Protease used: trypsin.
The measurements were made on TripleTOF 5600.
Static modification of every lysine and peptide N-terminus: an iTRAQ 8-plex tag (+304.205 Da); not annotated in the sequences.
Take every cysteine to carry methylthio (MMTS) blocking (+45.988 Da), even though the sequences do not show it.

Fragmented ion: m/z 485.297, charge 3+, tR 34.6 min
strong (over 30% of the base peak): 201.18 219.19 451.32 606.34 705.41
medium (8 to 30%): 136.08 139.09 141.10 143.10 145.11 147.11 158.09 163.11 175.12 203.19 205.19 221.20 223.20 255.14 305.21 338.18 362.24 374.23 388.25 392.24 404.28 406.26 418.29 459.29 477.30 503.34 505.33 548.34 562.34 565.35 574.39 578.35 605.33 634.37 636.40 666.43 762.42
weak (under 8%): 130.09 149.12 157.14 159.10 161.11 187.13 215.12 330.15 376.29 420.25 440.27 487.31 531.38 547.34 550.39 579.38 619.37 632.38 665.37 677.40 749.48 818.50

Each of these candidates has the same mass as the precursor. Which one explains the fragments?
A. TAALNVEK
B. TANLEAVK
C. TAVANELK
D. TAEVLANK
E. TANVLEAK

TAEVLANK, candidate D.

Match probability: 99%
Peak annotations: 305.21 intact tag | 406.26 b1 | 451.32 y1 | 459.29 b2-H2O | 477.30 b2 | 548.34 y2-NH3 | 565.35 y2 | 578.35 a3 | 606.34 b3 | 619.37 y3-NH3 | 636.40 y3 | 705.41 b4 | 749.48 y4 | 818.50 b5